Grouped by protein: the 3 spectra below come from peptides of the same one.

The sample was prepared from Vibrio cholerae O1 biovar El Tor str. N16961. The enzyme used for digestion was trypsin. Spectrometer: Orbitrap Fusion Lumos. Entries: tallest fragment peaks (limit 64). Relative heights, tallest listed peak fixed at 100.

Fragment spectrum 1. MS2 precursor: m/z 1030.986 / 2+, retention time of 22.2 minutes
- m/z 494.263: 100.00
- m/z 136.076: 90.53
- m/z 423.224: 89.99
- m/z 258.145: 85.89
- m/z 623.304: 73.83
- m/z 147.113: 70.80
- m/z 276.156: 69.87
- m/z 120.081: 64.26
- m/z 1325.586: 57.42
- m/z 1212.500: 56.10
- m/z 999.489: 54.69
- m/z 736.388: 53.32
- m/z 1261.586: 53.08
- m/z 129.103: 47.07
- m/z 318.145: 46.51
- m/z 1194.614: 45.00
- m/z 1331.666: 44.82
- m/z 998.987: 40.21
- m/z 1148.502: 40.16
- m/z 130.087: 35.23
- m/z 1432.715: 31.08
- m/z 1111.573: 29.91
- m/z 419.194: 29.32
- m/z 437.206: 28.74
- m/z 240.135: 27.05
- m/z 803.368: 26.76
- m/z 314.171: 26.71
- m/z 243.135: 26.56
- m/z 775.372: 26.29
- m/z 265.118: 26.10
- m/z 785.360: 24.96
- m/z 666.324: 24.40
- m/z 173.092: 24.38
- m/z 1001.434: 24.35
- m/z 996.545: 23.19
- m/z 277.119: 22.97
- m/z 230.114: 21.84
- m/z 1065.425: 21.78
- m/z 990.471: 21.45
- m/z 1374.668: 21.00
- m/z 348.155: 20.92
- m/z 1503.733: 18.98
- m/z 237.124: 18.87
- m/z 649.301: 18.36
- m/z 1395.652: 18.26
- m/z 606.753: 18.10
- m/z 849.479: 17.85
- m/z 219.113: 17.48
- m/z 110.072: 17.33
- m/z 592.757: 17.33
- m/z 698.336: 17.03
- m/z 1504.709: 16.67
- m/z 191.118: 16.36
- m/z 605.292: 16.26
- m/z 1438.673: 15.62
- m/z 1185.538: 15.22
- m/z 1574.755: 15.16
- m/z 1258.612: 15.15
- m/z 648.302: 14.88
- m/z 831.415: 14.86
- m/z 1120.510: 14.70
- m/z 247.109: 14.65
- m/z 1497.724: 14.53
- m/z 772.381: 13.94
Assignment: ATYTQTHM[Oxidation]DFIIEAFEK, probability 0.99
Peak annotations: y1 (147.113) | y2 (276.156) | y3 (423.224) | y4 (494.263) | y5 (623.304) | y6 (736.388) | y7 (849.479) | y8 (996.545) | y9 (1111.573) | y10 (1258.612) | y11 (1395.652) | y11++ (698.336) | b2 (173.092) | b4 (437.206) | b7 (803.368) | b9 (1065.425) | b10 (1212.500) | b10++ (606.753) | b11 (1325.586) | b12 (1438.673) | y1-H2O (129.103) | y1-NH3 (130.087) | y2-H2O (258.145) | y5-H2O (605.292) | y10-CH4SO (1194.614) | y11-CH4SO (1331.666) | y12-CH4SO (1432.715) | b3-H2O (318.145) | b4-H2O (419.194) | b6-H2O (648.302) | b7-H2O (785.360) | b9-CH4SO (1001.434) | b10-CH4SO (1148.502) | b11-CH4SO (1261.586) | b12-CH4SO (1374.668) | b14-CH4SO (1574.755) | a7 (775.372) | p-CH4SO++ (998.987) | int. AF-CO (191.118) | int. AF (219.113) | int. TQ (230.114) | int. TY-CO (237.124) | int. IE (243.135) | int. TY-H2O (247.109) | int. TY (265.118) | int. FE (277.119) | int. IEA (314.171) | int. EAF (348.155) | immonium H (110.072) | immonium F (120.081) | immonium Y (136.076) | p-CH4SO++ 13C (999.489)

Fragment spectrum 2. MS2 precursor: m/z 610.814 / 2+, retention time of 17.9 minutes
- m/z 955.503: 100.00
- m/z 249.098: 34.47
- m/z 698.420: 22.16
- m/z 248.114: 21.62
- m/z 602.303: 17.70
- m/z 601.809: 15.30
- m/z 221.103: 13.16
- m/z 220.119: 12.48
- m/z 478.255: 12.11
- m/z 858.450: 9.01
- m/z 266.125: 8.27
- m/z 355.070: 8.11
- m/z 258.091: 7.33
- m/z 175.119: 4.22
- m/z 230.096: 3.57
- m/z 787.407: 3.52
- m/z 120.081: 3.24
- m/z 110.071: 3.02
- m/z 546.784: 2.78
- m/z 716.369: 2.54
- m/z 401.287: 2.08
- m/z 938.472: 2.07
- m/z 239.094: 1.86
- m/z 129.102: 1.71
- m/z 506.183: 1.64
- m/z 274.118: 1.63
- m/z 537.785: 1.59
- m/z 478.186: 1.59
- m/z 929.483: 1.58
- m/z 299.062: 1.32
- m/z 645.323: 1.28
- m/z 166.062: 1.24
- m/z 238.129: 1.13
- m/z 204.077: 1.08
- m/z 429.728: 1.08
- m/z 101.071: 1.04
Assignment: QHPC[Carbamidomethyl]PAELLR, probability 0.99
Peak annotations: y1 (175.119) | y3 (401.287) | y6 (698.420) | y7 (858.450) | y7++ (429.728) | y8 (955.503) | y8++ (478.255) | y9++ (546.784) | b2 (266.125) | y8-NH3 (938.472) | b2-H2O (248.114) | b2-NH3 (249.098) | b4-NH3 (506.183) | a1 (101.071) | a2 (238.129) | p-H2O++ (601.809) | p-NH3++ (602.303) | int. PC[Carbamidomethyl]-CO (230.096) | int. PC[Carbamidomethyl] (258.091) | immonium H (110.071)

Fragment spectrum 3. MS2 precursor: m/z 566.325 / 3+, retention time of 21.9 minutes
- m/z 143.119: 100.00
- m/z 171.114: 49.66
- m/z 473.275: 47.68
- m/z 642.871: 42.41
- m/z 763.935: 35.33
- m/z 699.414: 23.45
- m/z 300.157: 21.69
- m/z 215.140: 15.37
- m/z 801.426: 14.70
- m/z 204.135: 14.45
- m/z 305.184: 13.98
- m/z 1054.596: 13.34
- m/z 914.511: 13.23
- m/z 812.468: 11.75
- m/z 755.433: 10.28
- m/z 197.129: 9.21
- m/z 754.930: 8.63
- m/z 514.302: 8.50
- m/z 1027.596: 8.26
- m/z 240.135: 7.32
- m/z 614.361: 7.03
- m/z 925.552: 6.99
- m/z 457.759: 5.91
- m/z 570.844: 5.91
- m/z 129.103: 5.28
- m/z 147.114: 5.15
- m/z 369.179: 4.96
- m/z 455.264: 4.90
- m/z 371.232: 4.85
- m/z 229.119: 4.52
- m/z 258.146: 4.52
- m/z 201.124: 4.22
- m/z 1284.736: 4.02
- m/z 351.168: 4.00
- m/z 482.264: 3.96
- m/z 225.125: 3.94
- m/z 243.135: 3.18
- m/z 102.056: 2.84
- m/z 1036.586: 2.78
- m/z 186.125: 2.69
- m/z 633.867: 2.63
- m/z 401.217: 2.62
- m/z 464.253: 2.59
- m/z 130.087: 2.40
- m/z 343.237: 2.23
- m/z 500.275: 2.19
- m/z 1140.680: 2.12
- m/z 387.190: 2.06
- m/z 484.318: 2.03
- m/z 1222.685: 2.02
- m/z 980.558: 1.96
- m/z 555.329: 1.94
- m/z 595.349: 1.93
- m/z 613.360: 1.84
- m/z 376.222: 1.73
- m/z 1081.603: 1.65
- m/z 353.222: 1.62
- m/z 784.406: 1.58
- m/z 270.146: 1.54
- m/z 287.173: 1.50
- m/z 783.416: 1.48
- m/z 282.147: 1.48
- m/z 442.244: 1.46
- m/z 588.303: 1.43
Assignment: AVEIGSLLLGRDPATGK, probability 0.99
Peak annotations: y1 (147.114) | y2 (204.135) | y3 (305.184) | y4 (376.222) | y5 (473.275) | y6 (588.303) | y8 (801.426) | y8++ (401.217) | y9 (914.511) | y9++ (457.759) | y10 (1027.596) | y10++ (514.302) | y11 (1140.680) | y11++ (570.844) | y12++ (614.361) | y13 (1284.736) | y13++ (642.871) | y14++ (699.414) | y15++ (763.935) | b2 (171.114) | b3 (300.157) | y1-H2O (129.103) | y1-NH3 (130.087) | y2-H2O (186.125) | y3-H2O (287.173) | y5-H2O (455.264) | y8-H2O (783.416) | y8-NH3 (784.406) | y13-H2O++ (633.867) | y15-H2O++ (754.930) | b3-H2O (282.147) | a2 (143.119) | int. SL (201.124) | int. EI-CO (215.140) | int. EI-H2O (225.125) | int. VE (229.119) | int. IGS-H2O (240.135) | int. EI (243.135) | int. IGS (258.146) | int. PAT (270.146) | int. IGSL (371.232) | int. EIGS (387.190) | int. LGRD (442.244) | immonium E (102.056) | y15-H2O++ 13C (755.433)

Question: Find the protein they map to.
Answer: Tryptophanase (tnaA, Q9KN05).

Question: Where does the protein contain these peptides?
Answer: AVEIGSLLLGRDPATGK (393-409), QHPCPAELLR (410-419), ATYTQTHMDFIIEAFEK (425-441).

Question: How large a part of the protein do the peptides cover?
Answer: That is 44 of 472 residues, so 9%.